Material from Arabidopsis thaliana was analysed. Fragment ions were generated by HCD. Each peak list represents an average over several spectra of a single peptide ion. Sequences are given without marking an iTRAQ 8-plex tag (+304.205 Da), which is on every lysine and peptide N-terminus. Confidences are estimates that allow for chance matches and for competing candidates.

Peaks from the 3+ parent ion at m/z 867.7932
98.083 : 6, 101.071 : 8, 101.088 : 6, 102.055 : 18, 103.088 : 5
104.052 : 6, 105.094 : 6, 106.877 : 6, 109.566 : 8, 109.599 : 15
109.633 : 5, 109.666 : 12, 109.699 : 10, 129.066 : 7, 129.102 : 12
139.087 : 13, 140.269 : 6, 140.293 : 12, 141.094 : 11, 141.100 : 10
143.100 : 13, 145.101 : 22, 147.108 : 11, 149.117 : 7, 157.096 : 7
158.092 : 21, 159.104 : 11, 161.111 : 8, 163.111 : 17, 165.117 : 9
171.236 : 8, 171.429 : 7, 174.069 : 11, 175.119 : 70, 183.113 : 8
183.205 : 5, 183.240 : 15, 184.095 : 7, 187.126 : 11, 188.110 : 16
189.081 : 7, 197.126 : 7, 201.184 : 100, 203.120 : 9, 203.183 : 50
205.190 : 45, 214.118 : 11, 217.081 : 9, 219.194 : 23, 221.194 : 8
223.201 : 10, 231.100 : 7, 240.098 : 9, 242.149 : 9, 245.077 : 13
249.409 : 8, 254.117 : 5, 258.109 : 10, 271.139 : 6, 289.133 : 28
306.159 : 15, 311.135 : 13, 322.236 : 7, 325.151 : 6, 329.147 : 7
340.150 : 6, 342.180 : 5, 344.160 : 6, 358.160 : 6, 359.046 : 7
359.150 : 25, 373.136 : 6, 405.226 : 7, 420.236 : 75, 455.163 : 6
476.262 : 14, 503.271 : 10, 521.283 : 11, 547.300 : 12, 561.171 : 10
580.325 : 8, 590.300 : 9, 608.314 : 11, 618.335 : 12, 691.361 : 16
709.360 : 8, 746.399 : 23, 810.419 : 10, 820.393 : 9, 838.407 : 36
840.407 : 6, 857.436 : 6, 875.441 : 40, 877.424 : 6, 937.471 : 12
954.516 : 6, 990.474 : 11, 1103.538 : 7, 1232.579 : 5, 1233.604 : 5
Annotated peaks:
- 175.12: y1+
- 306.16: y2+
- 405.23: y3+
- 203.12: y3++
- 476.26: y4+
- 547.30: y5+
- 618.34: y6+
- 746.40: y7+
- 875.44: y8+
- 990.47: y9+
- 1103.54: y10+
- 1232.58: y11+
- 420.24: b1+
- 521.28: b2+
- 608.31: b3+
- 709.36: b4+
- 838.41: b5+
- 937.47: b6+
- 158.09: y1-NH3+
- 289.13: y2-NH3+
- 857.44: y8-H2O+
- 503.27: b2-H2O+
- 590.30: b3-H2O+
- 691.36: b4-H2O+
- 820.39: b5-H2O+
- 580.33: a3+
- 810.42: a5+
- 214.12: internal-AAA
- 242.15: internal-AAV
- 271.14: internal-QAA
- 311.14: internal-EQA-H2O
- 329.15: internal-EQA
- 340.15: internal-ELD-H2O
- 342.18: internal-QAAA
- 358.16: internal-ELD
- 373.14: internal-DEQ
- 101.07: Q immonium
- 102.06: E immonium
- 104.05: M immonium
Peptide call: DTSTEVKELDEQAAAVMR
Match probability: 0.99
Runners-up: none in contention
Mods: only the fixed ones; Molecular formula: C95[13C]14H185N29[15N]2O39S; Explained intensity: 44%; Backbone bonds with an ion: 17 of 17